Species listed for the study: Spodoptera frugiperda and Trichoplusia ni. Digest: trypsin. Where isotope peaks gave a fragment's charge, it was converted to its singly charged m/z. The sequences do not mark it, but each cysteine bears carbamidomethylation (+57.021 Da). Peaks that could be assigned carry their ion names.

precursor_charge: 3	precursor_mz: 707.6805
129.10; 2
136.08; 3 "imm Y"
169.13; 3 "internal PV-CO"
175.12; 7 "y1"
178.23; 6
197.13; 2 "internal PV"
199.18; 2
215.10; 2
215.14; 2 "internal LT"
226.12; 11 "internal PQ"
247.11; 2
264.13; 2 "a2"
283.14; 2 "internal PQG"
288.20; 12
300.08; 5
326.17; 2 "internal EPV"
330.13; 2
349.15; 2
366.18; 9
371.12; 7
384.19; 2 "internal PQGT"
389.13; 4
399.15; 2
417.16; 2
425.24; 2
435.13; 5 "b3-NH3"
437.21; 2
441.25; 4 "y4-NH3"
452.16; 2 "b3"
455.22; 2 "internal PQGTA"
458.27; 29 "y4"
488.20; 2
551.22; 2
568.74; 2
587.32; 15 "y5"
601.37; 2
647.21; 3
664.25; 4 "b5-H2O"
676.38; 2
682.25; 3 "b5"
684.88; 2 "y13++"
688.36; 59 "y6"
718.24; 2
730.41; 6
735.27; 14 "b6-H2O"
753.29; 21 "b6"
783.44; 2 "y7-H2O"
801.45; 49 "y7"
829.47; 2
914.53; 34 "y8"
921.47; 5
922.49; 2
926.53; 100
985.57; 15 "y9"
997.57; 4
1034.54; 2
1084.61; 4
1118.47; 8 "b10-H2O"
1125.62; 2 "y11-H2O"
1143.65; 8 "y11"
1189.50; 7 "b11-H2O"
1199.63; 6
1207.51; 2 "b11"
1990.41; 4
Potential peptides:
#1 QYCTEAPQGTALLTEPVSR | very strong
Mods: only the fixed ones
Elemental formula: C90H145N25O32S
Calculated mass: 2120.0208 Da
Mass error: -0.5 ppm
Share of listed intensity explained: 61%
Cleavages seen: 11 of 18
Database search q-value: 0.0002
From protein: Glycogen debranching enzyme (LOC113495376, A0A7E5VNL0)
Protein's organism: Trichoplusia ni
Order not shown by the fragments: Q1-C3, T4-E5, P7-Q8, G9-T10, P16-S18